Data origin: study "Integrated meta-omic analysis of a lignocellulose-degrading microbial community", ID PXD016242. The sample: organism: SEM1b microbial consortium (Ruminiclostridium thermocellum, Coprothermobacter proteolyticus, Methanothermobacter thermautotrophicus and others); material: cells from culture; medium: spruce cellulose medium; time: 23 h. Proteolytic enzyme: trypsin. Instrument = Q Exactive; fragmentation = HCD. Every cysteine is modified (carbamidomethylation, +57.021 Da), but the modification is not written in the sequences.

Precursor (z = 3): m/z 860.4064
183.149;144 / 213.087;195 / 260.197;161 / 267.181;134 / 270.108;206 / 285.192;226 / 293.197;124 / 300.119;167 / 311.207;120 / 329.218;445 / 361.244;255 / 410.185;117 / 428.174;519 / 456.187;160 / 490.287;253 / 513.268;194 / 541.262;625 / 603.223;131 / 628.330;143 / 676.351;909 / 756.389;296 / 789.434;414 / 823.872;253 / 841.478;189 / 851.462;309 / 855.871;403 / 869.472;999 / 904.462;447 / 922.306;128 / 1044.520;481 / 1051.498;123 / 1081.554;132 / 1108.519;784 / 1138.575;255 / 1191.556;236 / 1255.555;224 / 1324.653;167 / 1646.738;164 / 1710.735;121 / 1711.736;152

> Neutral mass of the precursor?
The m/z less the proton mass (1.00728), all multiplied by 3, is 2578.197 Da.

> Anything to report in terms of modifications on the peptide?
Yes, report oxidation on M13 and oxidation on M15.

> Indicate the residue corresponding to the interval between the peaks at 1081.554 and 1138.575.
Delta = 57.021; match: glycine (G) (residue mass 57.021).

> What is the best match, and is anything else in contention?
KTVPSDQIPDGWM(ox)GM(ox)DIGEETIK
Reliability: very strong

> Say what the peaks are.
y2 at 260.197, y3 at 361.244, y4 at 490.287, y6 at 676.351, y7 at 789.434, y8 at 904.462, y9 at 1051.498, y10 at 1108.519, y11 at 1255.555, y15 at 1710.735, y15++ at 855.871, b3 at 329.218, b6 at 628.330, b7 at 756.389, b8 at 869.472, b10 at 1081.554, b11 at 1138.575, b12 at 1324.653, y10-CH4SO at 1044.520, y11-CH4SO at 1191.556, y15-CH4SO at 1646.738, y15-CH4SO++ at 823.872, b3-H2O at 311.207, b8-H2O at 851.462, a8 at 841.478, int(PD) at 213.087, int(PDG) at 270.108, int(PSD) at 300.119, int(PSDQ) at 428.174, int(PDGW) at 456.187, int(PSDQI) at 541.262, int(PDGWM(ox)) at 603.223, y15 iso1 at 1711.736

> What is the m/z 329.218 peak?
m/z: 329.218 | Ion: b3 | Description: the first 3 residues (KTV), charge 1+

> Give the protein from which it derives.
Phosphoglycerate kinase (pgk, A3DBQ0, Acetivibrio thermocellus), residues 283 to 305.

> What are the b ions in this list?
b3, b6, b7, b8, b10, b11 and b12.